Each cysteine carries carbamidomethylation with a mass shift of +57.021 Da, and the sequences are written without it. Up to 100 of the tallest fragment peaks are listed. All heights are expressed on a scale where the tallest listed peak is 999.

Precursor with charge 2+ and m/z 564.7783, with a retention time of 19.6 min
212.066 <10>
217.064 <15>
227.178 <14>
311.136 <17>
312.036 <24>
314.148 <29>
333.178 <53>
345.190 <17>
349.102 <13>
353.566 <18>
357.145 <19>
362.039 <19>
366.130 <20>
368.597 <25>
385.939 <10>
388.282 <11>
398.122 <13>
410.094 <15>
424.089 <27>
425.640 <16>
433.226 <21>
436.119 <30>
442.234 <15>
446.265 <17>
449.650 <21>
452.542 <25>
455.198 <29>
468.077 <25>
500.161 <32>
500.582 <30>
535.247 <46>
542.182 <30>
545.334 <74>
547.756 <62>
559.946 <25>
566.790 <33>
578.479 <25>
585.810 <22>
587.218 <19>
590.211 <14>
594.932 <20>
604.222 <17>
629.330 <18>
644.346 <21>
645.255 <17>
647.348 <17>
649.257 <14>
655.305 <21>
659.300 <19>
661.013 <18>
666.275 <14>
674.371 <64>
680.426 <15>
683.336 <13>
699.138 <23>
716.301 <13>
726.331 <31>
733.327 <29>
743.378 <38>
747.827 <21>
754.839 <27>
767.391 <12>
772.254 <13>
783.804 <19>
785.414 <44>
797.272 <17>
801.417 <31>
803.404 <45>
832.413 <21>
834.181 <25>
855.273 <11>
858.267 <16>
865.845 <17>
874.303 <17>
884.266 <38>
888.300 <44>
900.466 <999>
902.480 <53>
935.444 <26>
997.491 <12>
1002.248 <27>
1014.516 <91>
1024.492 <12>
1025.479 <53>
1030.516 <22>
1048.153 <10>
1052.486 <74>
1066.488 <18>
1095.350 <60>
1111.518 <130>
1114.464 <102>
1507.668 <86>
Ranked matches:
#1 NNPEEVIGEK [confident]
Modifications: none | Share of listed intensity explained: 40% | Bond coverage: 7 of 9 | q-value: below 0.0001 | Protein: Cell division protein FtsA (ftsA, A0A1M5FU04) | Taxon: Flavobacterium johnsoniae | Measured neutral mass: 1127.542 Da
Fragment annotation: 333.178 = y3, 446.265 = y4, 545.334 = y5, 674.371 = y6, 803.404 = y7, 900.466 = y8, 1014.516 = y9, 785.414 = y7-H2O, 997.491 = y9-NH3, 212.066 = b2-NH3, 666.275 = b6-NH3

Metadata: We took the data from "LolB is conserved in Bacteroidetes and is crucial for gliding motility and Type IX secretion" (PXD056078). The sample was prepared from Flavobacterium johnsoniae. Proteins were cut into peptides with trypsin. Which instrument? timsTOF Pro.